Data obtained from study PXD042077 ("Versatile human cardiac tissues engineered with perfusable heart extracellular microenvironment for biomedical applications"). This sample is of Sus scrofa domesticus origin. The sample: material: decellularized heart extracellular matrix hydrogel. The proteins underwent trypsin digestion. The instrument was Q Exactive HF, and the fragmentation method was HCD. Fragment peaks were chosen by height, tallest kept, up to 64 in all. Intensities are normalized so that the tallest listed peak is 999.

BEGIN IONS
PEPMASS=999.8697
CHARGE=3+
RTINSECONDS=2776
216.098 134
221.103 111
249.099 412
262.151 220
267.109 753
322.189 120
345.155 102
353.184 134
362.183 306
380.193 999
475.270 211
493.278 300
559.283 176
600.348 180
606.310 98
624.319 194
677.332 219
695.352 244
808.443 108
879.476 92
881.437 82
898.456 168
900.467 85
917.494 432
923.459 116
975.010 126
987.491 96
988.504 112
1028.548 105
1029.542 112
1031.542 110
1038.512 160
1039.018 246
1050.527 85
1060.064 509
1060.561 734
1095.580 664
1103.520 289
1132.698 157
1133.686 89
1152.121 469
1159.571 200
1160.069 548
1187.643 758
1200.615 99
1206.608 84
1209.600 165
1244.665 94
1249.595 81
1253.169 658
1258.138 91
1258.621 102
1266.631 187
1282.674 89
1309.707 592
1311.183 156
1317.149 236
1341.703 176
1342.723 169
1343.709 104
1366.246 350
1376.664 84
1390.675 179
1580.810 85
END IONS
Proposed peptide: EHLLMALAGIDTLLIQASYTQRPAESR
Conf.: fairly confident, 90%
Modifications: none | Precursor error: +4.0 ppm | Neutral mass: 2996.587 Da
Fragment assignments:
380.193,b3
1187.643,y22²⁺
267.109,b2
1060.561,y19²⁺+i
1095.580,y20²⁺
1253.169,y23²⁺
1309.707,y24²⁺
1060.064,y19²⁺
1152.121,y21²⁺
917.494,y16²⁺
249.099,b2-H2O
1366.246,y25²⁺
362.183,b3-H2O
493.278,b4
695.352,b6
262.151,y2
475.270,b4-H2O
624.319,b5
559.283,y5
975.010,y17²⁺
1031.542,y18²⁺
808.443,b7
606.310,b5-H2O
879.476,b8
1376.664,y12-NH3